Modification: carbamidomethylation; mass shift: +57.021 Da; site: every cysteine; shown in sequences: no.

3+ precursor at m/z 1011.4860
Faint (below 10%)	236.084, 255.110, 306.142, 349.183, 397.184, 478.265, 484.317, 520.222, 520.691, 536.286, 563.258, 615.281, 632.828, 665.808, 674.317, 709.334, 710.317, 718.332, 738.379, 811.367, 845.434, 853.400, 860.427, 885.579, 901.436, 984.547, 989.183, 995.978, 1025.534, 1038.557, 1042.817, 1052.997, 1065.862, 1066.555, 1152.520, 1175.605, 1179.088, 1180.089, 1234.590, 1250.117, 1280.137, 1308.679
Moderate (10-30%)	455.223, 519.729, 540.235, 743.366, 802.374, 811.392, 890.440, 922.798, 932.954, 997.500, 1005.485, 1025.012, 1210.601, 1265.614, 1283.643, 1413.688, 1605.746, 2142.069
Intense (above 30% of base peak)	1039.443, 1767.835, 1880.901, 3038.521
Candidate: GAGASATGGIGGNVYNSSVFLLPN[+0.9840]GMVDYDK - 40%; another sequence or form - 60%
Ion assignments: 1039.443 (y9); 1880.901 (b21); 1767.835 (b20); 540.235 (y4); 743.366 (b10); 1005.485 (precursor-H2O^3); 1265.614 (y11); 520.222 (y9^2); 1152.520 (y10); 1250.117 (y24-H2O^2); 397.184 (b6-H2O)

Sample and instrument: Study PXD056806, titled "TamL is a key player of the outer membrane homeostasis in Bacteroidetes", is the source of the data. The biological source of the sample is Flavobacterium johnsoniae. Experimental condition: medium: CYE medium. The digest was prepared with trypsin. MS used: timsTOF Pro.